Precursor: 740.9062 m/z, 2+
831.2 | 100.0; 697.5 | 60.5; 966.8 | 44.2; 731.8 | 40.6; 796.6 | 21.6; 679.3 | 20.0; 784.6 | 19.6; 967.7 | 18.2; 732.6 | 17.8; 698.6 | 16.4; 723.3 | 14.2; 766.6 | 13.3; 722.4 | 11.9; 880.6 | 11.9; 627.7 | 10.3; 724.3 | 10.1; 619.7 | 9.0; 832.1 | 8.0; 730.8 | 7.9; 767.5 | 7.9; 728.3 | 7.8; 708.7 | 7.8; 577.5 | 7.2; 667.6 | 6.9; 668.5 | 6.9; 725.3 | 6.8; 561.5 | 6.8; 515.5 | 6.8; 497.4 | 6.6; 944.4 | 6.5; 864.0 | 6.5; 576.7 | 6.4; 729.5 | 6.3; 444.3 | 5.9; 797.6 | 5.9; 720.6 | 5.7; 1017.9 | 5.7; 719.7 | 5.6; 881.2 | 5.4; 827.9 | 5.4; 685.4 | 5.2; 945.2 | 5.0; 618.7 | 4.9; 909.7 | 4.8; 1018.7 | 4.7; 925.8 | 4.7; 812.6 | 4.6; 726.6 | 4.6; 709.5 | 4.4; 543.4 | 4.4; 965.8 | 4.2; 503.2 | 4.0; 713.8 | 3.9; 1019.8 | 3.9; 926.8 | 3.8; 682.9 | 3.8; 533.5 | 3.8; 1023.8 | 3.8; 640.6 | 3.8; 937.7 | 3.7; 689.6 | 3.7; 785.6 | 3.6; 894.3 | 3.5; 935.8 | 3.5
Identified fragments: 697.5 (y7) | 796.6 (y8 +V) | 909.7 (y9 +I) | 966.8 (y10 +G) | 515.5 (b5) | 685.4 (b7 +GI) | 784.6 (b8 +V) | 497.4 (b5-H2O) | 668.5 (b7-NH3) | 766.6 (b8-H2O) | 731.8 (p-H2O++) | 698.6 (y7 13C) | 785.6 (b8 13C) | 797.6 (y8 13C) | 967.7 (y10 13C)
Putative peptide: EGQSIGIVPPGLDAK (0.90)
PTMs: none | Formula: C65H109N17O22 | Monoisotopic mass: 1479.7933 Da | Precursor error: +3.1 ppm | Explained intensity: 40% | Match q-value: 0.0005 | Stretches of unproven order: E1-I5, P9-K15

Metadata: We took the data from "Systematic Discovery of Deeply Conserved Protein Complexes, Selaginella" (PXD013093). Source organism: Selaginella moellendorffii. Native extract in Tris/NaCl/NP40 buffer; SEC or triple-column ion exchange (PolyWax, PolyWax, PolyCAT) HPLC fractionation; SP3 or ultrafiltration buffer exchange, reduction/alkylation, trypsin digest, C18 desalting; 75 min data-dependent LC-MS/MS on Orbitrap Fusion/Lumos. Conditions of this sample: run type: fraction series; material: green tissue; extract: native protein extract, size exclusion chromatography; fraction: SEC fraction 06. Enzyme: trypsin. The measurements were made on Orbitrap Fusion Lumos. Fragment masses are of low resolution, good to about 0.5 m/z.